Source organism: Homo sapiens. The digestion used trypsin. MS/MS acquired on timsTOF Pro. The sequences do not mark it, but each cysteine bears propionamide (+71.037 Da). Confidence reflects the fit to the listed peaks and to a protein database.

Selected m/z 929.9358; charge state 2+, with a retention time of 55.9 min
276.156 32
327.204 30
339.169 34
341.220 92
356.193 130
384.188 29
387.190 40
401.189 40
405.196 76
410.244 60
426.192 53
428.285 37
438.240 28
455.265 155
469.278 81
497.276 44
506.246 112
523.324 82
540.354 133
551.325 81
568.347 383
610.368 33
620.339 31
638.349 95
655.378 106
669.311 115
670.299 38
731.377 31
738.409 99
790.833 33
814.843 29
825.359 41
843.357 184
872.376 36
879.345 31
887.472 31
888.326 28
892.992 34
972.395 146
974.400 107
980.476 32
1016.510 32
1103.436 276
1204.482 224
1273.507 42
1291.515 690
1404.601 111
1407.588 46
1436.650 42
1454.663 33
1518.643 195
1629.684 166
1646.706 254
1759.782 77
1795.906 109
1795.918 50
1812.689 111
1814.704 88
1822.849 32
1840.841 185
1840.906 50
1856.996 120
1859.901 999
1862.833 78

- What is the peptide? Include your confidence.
  1. VLQNLSTMECYTEEK, 99%

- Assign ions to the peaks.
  [(276.156, "y2"), (341.220, "b3"), (356.193, "int. LQN"), (387.190, "y3-H2O"), (405.196, "y3"), (438.240, "b4-NH3"), (455.265, "b4"), (469.278, "int. LQNL"), (506.246, "y4"), (540.354, "a5"), (551.325, "b5-NH3"), (568.347, "b5"), (638.349, "b6-NH3"), (655.378, "b6"), (669.311, "y5"), (738.409, "b7-H2O"), (814.843, "y13-H2O^2"), (843.357, "y6"), (887.472, "b8"), (972.395, "y7"), (1016.510, "b9"), (1103.436, "y8"), (1204.482, "y9"), (1273.507, "y10-H2O"), (1291.515, "y10"), (1404.601, "y11"), (1436.650, "b12-H2O"), (1454.663, "b12"), (1518.643, "y12"), (1629.684, "y13-NH3"), (1646.706, "y13"), (1759.782, "y14")]

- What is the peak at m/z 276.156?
  Identity of m/z 276.156: y2 - the last 2 residues (EK), charge 1+.

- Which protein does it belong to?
  Kinesin-like protein KIF21B (KIF21B, O75037), residues 688 to 702.

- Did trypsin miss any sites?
  Count: 0.